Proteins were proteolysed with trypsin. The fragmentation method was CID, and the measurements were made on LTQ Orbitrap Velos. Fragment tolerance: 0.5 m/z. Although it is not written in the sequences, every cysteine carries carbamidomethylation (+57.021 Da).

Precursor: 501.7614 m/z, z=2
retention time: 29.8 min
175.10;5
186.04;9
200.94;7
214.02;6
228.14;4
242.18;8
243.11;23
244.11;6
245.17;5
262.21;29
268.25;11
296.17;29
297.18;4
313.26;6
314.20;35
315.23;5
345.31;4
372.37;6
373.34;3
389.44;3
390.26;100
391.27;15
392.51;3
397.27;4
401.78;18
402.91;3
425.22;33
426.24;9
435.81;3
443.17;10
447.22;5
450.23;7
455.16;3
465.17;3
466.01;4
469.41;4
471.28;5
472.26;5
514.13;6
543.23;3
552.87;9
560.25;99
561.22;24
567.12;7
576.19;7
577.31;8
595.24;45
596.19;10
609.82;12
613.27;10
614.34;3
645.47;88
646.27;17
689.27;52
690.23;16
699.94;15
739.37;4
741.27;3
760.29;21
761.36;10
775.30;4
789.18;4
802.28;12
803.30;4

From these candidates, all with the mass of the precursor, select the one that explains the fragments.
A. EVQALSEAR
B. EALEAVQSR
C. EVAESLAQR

The answer is B, EALEAVQSR. b and y ions that find a matching peak: 2 for A, 15 for B and 3 for C.

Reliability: very strong, 99%
Labelled peaks: 175.10 y1, 200.94 b2, 262.21 y2, 296.17 b3-H2O, 314.20 b3, 390.26 y3, 391.27 y3 13C, 401.78 y7++, 425.22 b4-H2O, 426.24 b4-H2O 13C, 443.17 b4, 471.28 y4-H2O, 514.13 b5, 543.23 y5-NH3, 560.25 y5, 561.22 y5 13C, 595.24 b6-H2O, 596.19 b6-H2O 13C, 613.27 b6, 614.34 b6 13C, 689.27 y6, 690.23 y6 13C, 741.27 b7, 802.28 y7, 803.30 y7 13C